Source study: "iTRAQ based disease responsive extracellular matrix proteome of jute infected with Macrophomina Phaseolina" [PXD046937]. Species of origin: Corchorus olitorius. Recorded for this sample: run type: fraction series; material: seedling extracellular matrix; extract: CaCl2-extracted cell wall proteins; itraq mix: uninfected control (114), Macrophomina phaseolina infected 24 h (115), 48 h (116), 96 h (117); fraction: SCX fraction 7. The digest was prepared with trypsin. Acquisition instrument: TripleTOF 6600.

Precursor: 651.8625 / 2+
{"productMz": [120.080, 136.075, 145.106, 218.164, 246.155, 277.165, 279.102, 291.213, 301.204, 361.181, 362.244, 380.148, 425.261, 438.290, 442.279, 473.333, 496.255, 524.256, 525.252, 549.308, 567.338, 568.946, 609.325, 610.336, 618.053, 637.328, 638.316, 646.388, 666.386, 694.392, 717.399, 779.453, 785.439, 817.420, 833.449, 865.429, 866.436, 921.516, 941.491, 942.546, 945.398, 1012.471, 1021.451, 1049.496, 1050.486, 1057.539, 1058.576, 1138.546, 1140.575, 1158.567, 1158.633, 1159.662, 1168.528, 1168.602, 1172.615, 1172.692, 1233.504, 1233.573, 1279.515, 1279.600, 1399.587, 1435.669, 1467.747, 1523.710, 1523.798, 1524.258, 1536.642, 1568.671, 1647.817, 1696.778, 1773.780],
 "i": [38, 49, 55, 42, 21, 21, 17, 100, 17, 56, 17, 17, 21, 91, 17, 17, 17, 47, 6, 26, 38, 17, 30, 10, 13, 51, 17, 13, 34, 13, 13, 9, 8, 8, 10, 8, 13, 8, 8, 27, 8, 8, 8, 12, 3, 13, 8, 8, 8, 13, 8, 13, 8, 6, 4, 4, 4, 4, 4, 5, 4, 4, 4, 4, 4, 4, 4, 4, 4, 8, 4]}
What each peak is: 291.213 y1, 438.290 y2, 567.338 y3, 666.386 y4, 779.453 y5, 942.546 y6, 1057.539 y7, 246.155 b1, 361.181 b2, 524.256 b3, 637.328 b4, 865.429 b6, 1012.471 b7, 549.308 y3-H2O, 218.164 a1, 496.255 a3, 609.325 a4, 120.080 imm. F, 136.075 imm. Y, 145.106 intact tag, 525.252 b3+i, 610.336 a4+i
Best candidate: [iTRAQ4plex]-TDYLVEFK[iTRAQ4plex] [99%]
PTMs: an iTRAQ 4-plex tag on the N-terminus and an iTRAQ 4-plex tag on K8; Theoretical neutral mass: 1301.7111 Da; Intensity explained: 63%; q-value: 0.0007; Protein match: Leucine-rich repeat-containing N-terminal plant-type domain-containing protein (COLO4_30249, A0A1R3H9S0); Position in protein: 394-401; Organism: Corchorus olitorius; Neutral mass: 1301.710 Da